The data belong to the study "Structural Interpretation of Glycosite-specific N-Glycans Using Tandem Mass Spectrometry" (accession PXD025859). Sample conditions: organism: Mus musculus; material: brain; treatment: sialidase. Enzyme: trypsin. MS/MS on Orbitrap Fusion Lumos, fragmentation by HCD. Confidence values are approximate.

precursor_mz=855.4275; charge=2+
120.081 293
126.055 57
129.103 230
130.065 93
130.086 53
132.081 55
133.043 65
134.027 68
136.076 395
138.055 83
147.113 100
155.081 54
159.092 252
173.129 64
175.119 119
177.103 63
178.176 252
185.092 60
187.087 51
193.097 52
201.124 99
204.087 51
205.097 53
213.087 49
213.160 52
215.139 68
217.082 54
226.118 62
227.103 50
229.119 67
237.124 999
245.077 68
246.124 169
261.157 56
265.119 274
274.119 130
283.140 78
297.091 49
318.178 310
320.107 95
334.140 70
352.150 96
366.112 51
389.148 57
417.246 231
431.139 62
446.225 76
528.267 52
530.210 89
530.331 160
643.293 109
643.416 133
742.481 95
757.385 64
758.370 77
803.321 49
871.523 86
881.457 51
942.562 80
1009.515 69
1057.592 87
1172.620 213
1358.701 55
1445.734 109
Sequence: TYSWDN(deam)AQ(deam)VILVGNK - toss-up, 50% / TYSWDN(deam)AQ(deam)VLLVGNK - toss-up, 50%
Explained peaks (top candidate): 129.103 y1-H2O+ | 130.086 y1-NH3+ | 136.076 imm(Y) | 147.113 y1+ | 159.092 imm(W) | 201.124 Q(deam)V-CO internal | 213.160 VI internal | 229.119 Q(deam)V internal | 237.124 a2+ | 246.124 SW-CO internal | 261.157 y2+ | 265.119 b2+ | 274.119 SW internal | 318.178 y3+ | 334.140 b3-H2O+ | 352.150 b3+ | 389.148 SWD internal | 417.246 y4+ | 431.139 DN(deam)AQ(deam) internal | 530.331 y5+ | 643.416 y6+ | 742.481 y7+ | 871.523 y8+ | 942.562 y9+ | 1057.592 y10+ | 1172.620 y11+ | 1358.701 y12+ | 1445.734 y13+